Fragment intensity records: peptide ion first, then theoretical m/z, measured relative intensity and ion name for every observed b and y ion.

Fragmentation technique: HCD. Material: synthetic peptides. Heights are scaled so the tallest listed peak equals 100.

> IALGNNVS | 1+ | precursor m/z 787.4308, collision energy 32
- {185.128, 100} <b2>
- {298.213, 28} <b3>
- {469.277, 51} <b5>
- {583.320, 74} <b6>
- {603.310, 54} <y6>
- {682.388, 90} <b7>

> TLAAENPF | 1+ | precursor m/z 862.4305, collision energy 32
- {215.139, 31} <b2>
- {263.139, 100} <y2>
- {286.176, 43} <b3>
- {357.213, 20} <b4>
- {377.182, 23} <y3>
- {486.256, 14} <b5>
- {600.299, 7} <b6>

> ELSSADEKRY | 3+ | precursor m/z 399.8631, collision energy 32
- {182.081, 3} <y1>
- {233.642, 3} <y3(2+)>
- {243.134, 2} <b2>
- {298.164, 20} <y4(2+)>
- {338.182, 16} <y2>
- {355.677, 26} <y5(2+)>
- {391.196, 60} <y6(2+)>
- {417.198, 2} <b4>
- {434.712, 78} <y7(2+)>
- {466.277, 41} <y3>
- {478.228, 100} <y8(2+)>
- {534.770, 2} <y9(2+)>
- {595.320, 45} <y4>
- {710.347, 70} <y5>
- {781.384, 55} <y6>
- {868.416, 11} <y7>
- {955.448, 3} <y8>

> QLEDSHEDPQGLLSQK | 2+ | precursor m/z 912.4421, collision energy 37
- {147.113, 38} <y1>
- {242.150, 15} <b2>
- {275.171, 22} <y2>
- {362.203, 91} <y3>
- {475.287, 46} <y4>
- {486.219, 2} <b4>
- {526.220, 5} <b9(2+)>
- {588.372, 5} <y5>
- {618.760, 5} <b11(2+)>
- {626.320, 4} <y11(2+)>
- {645.393, 33} <y6>
- {710.310, 9} <b6>
- {773.452, 2} <y7>
- {839.353, 5} <b7>
- {848.413, 4} <y15(2+)>
- {870.504, 100} <y8>
- {954.380, 24} <b8>
- {985.531, 16} <y9>
- {1051.433, 7} <b9>
- {1114.574, 16} <y10>
- {1236.513, 11} <b11>
- {1251.633, 5} <y11>
- {1338.665, 5} <y12>
- {1349.597, 2} <b12>

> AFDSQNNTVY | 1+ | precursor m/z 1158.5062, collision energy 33
- {219.113, 62} <b2>
- {334.140, 100} <b3>
- {421.172, 63} <b4>
- {549.230, 65} <b5>
- {663.273, 85} <b6>
- {777.316, 33} <b7>
- {878.364, 37} <b8>

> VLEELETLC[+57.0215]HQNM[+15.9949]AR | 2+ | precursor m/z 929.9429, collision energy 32
- {175.119, 36} <y1>
- {213.160, 97} <b2>
- {246.156, 18} <y2>
- {342.202, 53} <b3>
- {471.245, 78} <b4>
- {507.234, 30} <y4>
- {573.761, 18} <y9(2+)>
- {584.329, 22} <b5>
- {638.282, 25} <y10(2+)>
- {694.824, 46} <y11(2+)>
- {759.345, 43} <y12(2+)>
- {772.352, 78} <y6>
- {814.419, 16} <b7>
- {823.867, 56} <y13(2+)>
- {880.409, 43} <y14(2+)>
- {932.383, 100} <y7>
- {1045.467, 34} <y8>
- {1146.514, 83} <y9>
- {1275.557, 72} <y10>
- {1388.641, 34} <y11>

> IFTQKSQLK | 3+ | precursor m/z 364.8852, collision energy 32
- {147.113, 55} <y1>
- {260.197, 33} <y2>
- {261.160, 7} <b2>
- {302.195, 2} <y5(2+)>
- {366.224, 5} <y6(2+)>
- {388.255, 10} <y3>
- {416.748, 46} <y7(2+)>
- {475.287, 99} <y4>
- {490.282, 19} <y8(2+)>
- {603.382, 100} <y5>
- {731.441, 31} <y6>
- {832.489, 24} <y7>

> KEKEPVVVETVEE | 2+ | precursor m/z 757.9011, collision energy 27
- {148.060, 18} <y1>
- {258.145, 7} <b2>
- {277.103, 61} <y2>
- {376.171, 27} <y3>
- {386.240, 12} <b3>
- {405.740, 7} <b7(2+)>
- {455.274, 21} <b8(2+)>
- {477.219, 18} <y4>
- {515.282, 36} <b4>
- {519.795, 28} <b9(2+)>
- {570.319, 100} <b10(2+)>
- {606.262, 15} <y5>
- {612.335, 7} <b5>
- {619.853, 51} <b11(2+)>
- {684.374, 91} <b12(2+)>
- {705.330, 18} <y6>
- {711.404, 36} <b6>
- {804.399, 4} <y7>
- {810.472, 73} <b7>
- {909.540, 75} <b8>
- {1000.520, 10} <y9>
- {1038.583, 48} <b9>
- {1129.562, 1} <y10>
- {1139.631, 45} <b10>
- {1238.699, 52} <b11>
- {1257.657, 3} <y11>
- {1367.742, 6} <b12>
- {1386.700, 3} <y12>

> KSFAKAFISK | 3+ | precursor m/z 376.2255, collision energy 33
- {147.113, 34} <y1>
- {216.134, 28} <b2>
- {234.145, 100} <y2>
- {247.652, 2} <y4(2+)>
- {347.229, 34} <y3>
- {363.203, 3} <b3>
- {382.737, 7} <y7(2+)>
- {390.724, 3} <b7(2+)>
- {434.240, 16} <b4>
- {456.271, 7} <y8(2+)>
- {494.297, 28} <y4>
- {499.787, 9} <y9(2+)>
- {562.335, 5} <b5>
- {565.334, 34} <y5>
- {633.372, 2} <b6>
- {693.429, 12} <y6>
- {764.466, 19} <y7>